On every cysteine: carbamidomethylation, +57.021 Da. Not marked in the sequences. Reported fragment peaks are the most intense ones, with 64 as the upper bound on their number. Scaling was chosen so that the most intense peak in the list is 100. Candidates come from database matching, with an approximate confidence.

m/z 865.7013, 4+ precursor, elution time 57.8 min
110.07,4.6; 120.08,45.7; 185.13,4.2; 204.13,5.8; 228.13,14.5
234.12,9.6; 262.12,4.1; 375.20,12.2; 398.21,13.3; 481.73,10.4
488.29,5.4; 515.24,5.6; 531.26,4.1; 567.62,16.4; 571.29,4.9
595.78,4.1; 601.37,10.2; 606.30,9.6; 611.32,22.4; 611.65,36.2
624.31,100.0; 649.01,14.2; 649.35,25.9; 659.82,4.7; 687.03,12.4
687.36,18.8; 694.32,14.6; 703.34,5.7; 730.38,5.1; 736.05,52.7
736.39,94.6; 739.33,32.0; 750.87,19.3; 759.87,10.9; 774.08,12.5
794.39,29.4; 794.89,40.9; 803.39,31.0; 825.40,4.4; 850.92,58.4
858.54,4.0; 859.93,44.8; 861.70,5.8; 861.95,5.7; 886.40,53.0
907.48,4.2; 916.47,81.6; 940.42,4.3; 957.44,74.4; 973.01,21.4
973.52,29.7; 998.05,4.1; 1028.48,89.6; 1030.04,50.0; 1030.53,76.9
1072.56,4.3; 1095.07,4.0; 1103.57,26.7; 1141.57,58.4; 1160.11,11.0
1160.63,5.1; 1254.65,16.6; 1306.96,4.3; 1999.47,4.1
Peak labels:
y2 +GK	204.13
y4 +GH	398.21
y6 +PE	624.31
y7 +D	739.33
y8 +F	886.40
y9 +A	957.44
y10 +A	1028.48
y11 +L	1141.57
y11^2	571.29
y12 +L	1254.65
y29^3	1072.56
b7	825.40
b8^2 +H	481.73
b9^2 +V	531.26
b10^2 +E	595.78
b11^2 +Q	659.82
b12^2 +S	703.34
b13^2 +I	759.87
b14^2 +S	803.39
b15^2 +L	859.93
b16^2 +L	916.47
b16^3	611.32
b17^2 +L	973.01
b17^3	649.01
b18^2 +N	1030.04
b18^3	687.03
b19^2 +F	1103.57
b19^3	736.05
b20^2 +L	1160.11
y6-H2O	606.30
y9-NH3	940.42
b12-H2O^2	694.32
b13-H2O^2	750.87
b14-H2O^2	794.39
b14-NH3^2	794.89
b15-H2O^2	850.92
b16-H2O^2	907.48
b19-NH3^2	1095.07
int LA	185.13
int LN	228.13
int NF-CO	234.12
int NF	262.12
int LNF	375.20
int LLNF	488.29
imm. H	110.07
imm. F	120.08
b16^3 13C	611.65
b17^3 13C	649.35
b18^3 13C	687.36
b19^3 13C	736.39
b17^2 13C	973.52
b18^2 13C	1030.53
Suggested sequence: M(+15.99)PTTHQIHVEQSISLLLNFLLAAFDPEGHGK - 99%
Modified residues: oxidation on M1 | Formula: C156H243N41O46S | Theoretical neutral mass: 3458.7657 Da | Error: +3.0 ppm | Backbone bonds with an ion: 22 of 30 | Precursor neutral mass: 3458.776 Da | Residues the ladder does not order: M1-P2, T3-I7, P26-E27, G28-H29, G30-K31

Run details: Source species: Homo sapiens. Enzyme used for proteolysis: trypsin. Tandem mass spectra were obtained by HCD.